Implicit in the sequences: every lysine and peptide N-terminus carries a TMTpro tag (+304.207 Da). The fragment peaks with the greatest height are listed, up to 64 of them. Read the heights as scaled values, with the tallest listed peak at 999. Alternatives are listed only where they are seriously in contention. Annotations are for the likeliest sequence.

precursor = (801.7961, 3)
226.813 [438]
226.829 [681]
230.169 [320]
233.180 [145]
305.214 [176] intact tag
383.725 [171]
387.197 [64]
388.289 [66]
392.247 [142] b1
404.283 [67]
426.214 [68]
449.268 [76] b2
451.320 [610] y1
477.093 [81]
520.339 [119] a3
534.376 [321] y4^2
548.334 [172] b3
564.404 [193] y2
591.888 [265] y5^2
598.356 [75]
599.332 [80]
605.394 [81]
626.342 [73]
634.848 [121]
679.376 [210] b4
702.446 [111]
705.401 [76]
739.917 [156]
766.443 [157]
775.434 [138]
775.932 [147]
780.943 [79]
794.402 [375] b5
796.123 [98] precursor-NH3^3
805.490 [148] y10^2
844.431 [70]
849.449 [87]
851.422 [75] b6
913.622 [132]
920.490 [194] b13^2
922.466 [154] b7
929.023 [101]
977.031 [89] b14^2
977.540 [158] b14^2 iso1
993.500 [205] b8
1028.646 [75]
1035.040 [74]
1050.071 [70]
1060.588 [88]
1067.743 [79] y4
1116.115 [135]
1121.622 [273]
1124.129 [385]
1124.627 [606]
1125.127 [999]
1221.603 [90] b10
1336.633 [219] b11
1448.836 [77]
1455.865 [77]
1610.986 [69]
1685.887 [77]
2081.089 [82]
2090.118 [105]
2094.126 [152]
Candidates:
  SGVMDGAALDDAKIK, 0.99
Elemental formula: C86[13C]21H182N20[15N]6O32S; Theoretical neutral mass: 2402.3661 Da; Mass error: +0.2 ppm; Backbone bonds with an ion: 12 of 14; Precursor neutral mass: 2402.366 Da; Order not fixed by the main ion series: L9-D10, A12-K13

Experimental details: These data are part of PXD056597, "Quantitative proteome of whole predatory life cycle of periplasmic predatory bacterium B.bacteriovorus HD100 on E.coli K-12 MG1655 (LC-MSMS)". The sample under study is from Bdellovibrio bacteriovorus HD100. Conditions of this sample: strain: HD100 and K-12 MG1655; material: cell pellet; genotype: wild type; medium: Ca/HEPES buffer. Peptides were generated by digestion with trypsin. Mass spectrometer used: Orbitrap Fusion Lumos.